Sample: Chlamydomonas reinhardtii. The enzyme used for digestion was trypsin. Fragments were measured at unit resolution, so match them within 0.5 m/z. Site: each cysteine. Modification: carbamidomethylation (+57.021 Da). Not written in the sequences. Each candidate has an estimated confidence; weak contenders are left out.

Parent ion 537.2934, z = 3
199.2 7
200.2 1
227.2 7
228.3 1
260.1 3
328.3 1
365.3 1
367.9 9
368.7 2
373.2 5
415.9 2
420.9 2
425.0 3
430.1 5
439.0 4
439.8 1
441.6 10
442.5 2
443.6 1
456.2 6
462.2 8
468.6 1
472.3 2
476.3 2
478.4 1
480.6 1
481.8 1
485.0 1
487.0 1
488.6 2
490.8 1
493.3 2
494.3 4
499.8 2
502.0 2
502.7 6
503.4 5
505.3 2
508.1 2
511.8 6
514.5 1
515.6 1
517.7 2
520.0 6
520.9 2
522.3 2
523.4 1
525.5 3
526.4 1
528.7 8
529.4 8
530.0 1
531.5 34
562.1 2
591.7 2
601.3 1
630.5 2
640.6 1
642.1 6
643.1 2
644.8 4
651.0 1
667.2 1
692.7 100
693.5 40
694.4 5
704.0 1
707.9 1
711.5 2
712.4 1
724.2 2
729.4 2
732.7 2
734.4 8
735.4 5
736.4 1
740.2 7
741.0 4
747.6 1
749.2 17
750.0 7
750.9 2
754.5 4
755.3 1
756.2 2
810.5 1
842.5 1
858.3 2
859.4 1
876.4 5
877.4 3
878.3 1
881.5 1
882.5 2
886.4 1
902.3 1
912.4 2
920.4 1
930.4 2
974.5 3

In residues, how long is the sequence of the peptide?
Residue count: 13.

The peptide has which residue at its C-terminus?
Lysine [K].

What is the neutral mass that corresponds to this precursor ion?
With 1.00728 as the proton mass, (m/z − 1.00728) × 3 = 1608.858 Da.

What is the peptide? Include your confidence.
ILTCLKFPDEFVK 99%

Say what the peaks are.
a2: 199.2
b2: 227.2
y6++: 367.9
b7++: 439.0
y7++: 441.6
y4: 522.3
precursor-H2O+++: 531.5
y11++: 692.7
b6: 729.4
y6: 734.4
y6 isotope: 735.4
y12++: 749.2
b7: 876.4
b7 isotope: 877.4

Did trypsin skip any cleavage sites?
The count is 1, after K6.

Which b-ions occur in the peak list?
b2, b6 and b7.

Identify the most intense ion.
The ion observed at m/z 692.7 is y11++. It represents the last 11 residues (TCLKFPDEFVK), charge 2+.

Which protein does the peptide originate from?
PF16 (PF16, Q39587), residues 256 to 268 (shared; other genes: 1).